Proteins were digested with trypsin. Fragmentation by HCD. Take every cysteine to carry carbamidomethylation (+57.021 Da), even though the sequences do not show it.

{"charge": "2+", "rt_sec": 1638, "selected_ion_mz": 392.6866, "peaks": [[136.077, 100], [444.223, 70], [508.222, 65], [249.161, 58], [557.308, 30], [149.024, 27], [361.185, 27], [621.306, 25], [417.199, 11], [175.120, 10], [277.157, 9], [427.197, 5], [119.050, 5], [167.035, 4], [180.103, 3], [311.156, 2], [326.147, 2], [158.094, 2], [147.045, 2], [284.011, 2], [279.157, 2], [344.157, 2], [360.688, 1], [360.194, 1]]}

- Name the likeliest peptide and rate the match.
  YLM[Oxidation]GER
Estimated confidence: confident

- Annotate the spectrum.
  136.077 [imm Y] | 158.094 [y1-NH3] | 175.120 [y1] | 249.161 [a2] | 277.157 [b2] | 279.157 [y5-CH4SO++] | 311.156 [y5++] | 344.157 [y3-NH3] | 360.194 [b3-CH4SO] | 360.688 [precursor-CH4SO++] | 361.185 [y3] | 444.223 [y4-CH4SO] | 508.222 [y4] | 557.308 [y5-CH4SO] | 621.306 [y5]

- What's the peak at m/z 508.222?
  The peak at m/z 508.222 comes from y4, that is, the last 4 residues (MGER), charge 1+.

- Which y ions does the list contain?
  y1, y3, y4 and y5.

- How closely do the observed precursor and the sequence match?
  The theoretical m/z is 392.6865, which gives an error of +0.2 ppm.